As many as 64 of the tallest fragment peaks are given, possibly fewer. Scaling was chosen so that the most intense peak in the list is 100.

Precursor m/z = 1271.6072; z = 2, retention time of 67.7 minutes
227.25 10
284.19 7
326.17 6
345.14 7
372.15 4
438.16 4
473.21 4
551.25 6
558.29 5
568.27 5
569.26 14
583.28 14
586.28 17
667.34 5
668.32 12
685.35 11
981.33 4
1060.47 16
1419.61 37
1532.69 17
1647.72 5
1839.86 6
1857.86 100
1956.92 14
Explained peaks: 583.28 = y5, 1060.47 = y9, 1419.61 = y12 +PFD, 1532.69 = y13 +L, 1647.72 = y14 +D, 1857.86 = y16 +PL, 1956.92 = y17 +V, 345.14 = b3 +TNE, 586.28 = b6 +AGL, 685.35 = b7 +V, 1839.86 = y16-H2O, 568.27 = b6-H2O, 569.26 = b6-NH3, 667.34 = b7-H2O, 668.32 = b7-NH3, 326.17 = int PLD, 372.15 = int NEAG
Possible peptides:
* TNEAGLVPLDLPFDSFQDTGSYR 90%
Modified residues: none; Formula: C113H168N28O39; Calculated mass: 2541.2023 Da; Precursor error: -1.0 ppm; Share of listed intensity explained: 88%; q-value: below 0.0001

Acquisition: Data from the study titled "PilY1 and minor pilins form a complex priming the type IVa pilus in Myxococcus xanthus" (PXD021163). The sample derives from Myxococcus xanthus DK 1622. Conditions of this sample: strain: DK1622 derivative. The protease used was trypsin. Instrument for these spectra: Q Exactive.